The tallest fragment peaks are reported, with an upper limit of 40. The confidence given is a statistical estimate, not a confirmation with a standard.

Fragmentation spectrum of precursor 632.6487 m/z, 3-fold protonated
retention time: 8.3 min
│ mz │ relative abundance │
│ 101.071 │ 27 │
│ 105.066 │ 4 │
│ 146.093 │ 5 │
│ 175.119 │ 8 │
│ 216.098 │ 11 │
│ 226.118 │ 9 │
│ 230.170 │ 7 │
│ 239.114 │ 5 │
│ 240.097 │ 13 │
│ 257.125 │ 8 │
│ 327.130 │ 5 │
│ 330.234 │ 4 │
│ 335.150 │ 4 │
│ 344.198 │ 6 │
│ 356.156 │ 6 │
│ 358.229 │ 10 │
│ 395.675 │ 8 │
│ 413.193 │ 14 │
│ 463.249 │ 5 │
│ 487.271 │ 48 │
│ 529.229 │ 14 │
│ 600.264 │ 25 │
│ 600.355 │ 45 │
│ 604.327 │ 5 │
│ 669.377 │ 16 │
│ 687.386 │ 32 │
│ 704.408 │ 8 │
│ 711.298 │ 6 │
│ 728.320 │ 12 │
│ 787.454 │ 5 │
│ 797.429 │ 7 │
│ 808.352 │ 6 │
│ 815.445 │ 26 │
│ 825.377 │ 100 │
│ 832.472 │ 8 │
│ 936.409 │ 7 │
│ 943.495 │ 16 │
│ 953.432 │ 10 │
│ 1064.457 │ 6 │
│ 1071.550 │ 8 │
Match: (+229.16)-QELSQQQPQAGHC(+57.02)R
Match probability: 0.99
PTMs: a TMT 6/10/11-plex tag on the N-terminus and carbamidomethylation on C13
Calculated mass: 1894.9271 Da
Explained intensity: 87%
Bonds covered: 12 of 13
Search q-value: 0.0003
Protein match: E3 ubiquitin-protein ligase (SMURF2, A0A8V1AC55)
Protein positions: 396-409
Species: Gallus gallus
Matched peaks: {"825.377": "y7", "487.271": "b2", "600.355": "b3", "687.386": "b4", "101.071": "Q immonium", "815.445": "b5", "600.264": "y5", "943.495": "b6", "669.377": "b4-H2O", "529.229": "y4", "413.193": "y7++", "728.320": "y6", "216.098": "int SQ", "358.229": "b1", "953.432": "y8", "226.118": "int QP", "1071.550": "b7", "175.119": "y1", "257.125": "int QQ", "797.429": "b5-H2O", "936.409": "y8-NH3", "230.170": "tag ion", "711.298": "y6-NH3", "808.352": "y7-NH3", "1064.457": "y9-NH3", "356.156": "y6-NH3++", "787.454": "a5", "330.234": "a1", "335.150": "y2"}

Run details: The sample originates from Gallus gallus. Recorded for this sample: strain: specific-pathogen-free chicken; material: bursa of Fabricius; fraction: 8. Digestion of the proteins employed trypsin. Acquisition details: instrument Q Exactive Plus, fragmentation HCD.